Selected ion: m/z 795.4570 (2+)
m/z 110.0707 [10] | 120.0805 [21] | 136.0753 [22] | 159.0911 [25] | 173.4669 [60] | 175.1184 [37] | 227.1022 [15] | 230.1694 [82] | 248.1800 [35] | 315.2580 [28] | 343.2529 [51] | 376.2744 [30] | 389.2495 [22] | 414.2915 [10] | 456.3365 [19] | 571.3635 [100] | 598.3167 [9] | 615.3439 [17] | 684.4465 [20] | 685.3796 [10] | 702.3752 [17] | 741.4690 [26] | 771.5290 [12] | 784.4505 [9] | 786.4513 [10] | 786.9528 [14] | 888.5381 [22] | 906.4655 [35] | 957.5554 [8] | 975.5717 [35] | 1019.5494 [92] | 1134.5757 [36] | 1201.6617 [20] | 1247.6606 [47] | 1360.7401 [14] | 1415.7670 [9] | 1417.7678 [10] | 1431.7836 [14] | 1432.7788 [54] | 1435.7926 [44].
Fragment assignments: 175.1184 = y1, 389.2495 = y3, 615.3439 = y5, 702.3752 = y6, 906.4655 = y8, 1019.5494 = y9, 1134.5757 = y10, 1247.6606 = y11, 343.2529 = b1, 456.3365 = b2, 571.3635 = b3, 684.4465 = b4, 741.4690 = b5, 888.5381 = b6, 975.5717 = b7, 1201.6617 = b9, 598.3167 = y5-NH3, 957.5554 = b7-H2O, 315.2580 = a1, 786.4513 = precursor-H2O^2+, 227.1022 = internal PE, 120.0805 = immonium F, 230.1694 = cleaved tag, 786.9528 = precursor-H2O^2+ isotope
Sequences that fit:
1. (+229.16)-LLDLGFSPELTR: almost certain
Formula: C70[13C]4H121N16[15N]O21 | Monoisotopic mass: 1588.9027 Da | Error: -2.1 ppm | Matched intensity: 68% | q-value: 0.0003 | Source protein: ATP-dependent RNA helicase (CTHT_0006600, G0RYG4) | Species: Chaetomium thermophilum

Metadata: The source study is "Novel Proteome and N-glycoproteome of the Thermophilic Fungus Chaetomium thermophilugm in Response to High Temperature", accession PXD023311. Sample from Thermochaetoides thermophila. Conditions of this sample: strain: CGMCC 3.17990; material: mycelium; medium: CCM medium; time: 3 days growth; temperature: 30, 50 and 55 °C mixed in one TMT set; fraction: 12. Proteolysis was carried out with trypsin. Fragmentation: HCD; instrument: Q Exactive Plus.